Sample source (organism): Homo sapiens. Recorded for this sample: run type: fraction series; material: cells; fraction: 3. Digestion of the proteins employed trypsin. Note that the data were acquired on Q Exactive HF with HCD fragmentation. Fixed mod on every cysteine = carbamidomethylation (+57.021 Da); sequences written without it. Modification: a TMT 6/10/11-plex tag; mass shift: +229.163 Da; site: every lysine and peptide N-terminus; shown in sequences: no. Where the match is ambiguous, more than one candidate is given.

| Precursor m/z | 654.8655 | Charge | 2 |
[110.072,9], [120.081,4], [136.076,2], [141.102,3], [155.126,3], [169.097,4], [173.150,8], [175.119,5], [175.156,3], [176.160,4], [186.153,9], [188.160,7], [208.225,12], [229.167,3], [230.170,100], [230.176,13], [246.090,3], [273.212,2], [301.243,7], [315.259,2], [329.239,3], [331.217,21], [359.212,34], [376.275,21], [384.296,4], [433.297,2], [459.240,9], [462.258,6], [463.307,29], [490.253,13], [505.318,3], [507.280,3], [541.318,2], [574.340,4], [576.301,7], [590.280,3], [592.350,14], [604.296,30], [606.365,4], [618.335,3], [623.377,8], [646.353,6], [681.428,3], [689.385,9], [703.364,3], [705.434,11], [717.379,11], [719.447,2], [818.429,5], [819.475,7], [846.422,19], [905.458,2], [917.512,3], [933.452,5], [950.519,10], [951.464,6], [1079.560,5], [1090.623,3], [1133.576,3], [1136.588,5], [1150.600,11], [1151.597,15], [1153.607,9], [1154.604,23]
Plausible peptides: {"EMNLESK": 0.99}
Modifications: only the fixed ones; Formula: C50[13C]8H99N11[15N]2O18S; Mass error: +0.3 ppm; Backbone bonds with an ion: 6 of 6; From protein: Zinc finger protein 512 (ZNF512, Q96ME7)
Matched peaks: 376.275: y1 +K | 463.307: y2 +S | 592.350: y3 +E | 705.434: y4 +L | 819.475: y5 +N | 950.519: y6 +M | 359.212: b1 +E | 490.253: b2 +M | 604.296: b3 +N | 717.379: b4 +L | 846.422: b5 +E | 933.452: b6 +S | 574.340: y3-H2O | 331.217: a1 | 462.258: a2 | 576.301: a3 | 689.385: a4 | 818.429: a5 | 905.458: a6 | 646.353: parent-NH3++ | 246.090: int MN | 230.170: intact tag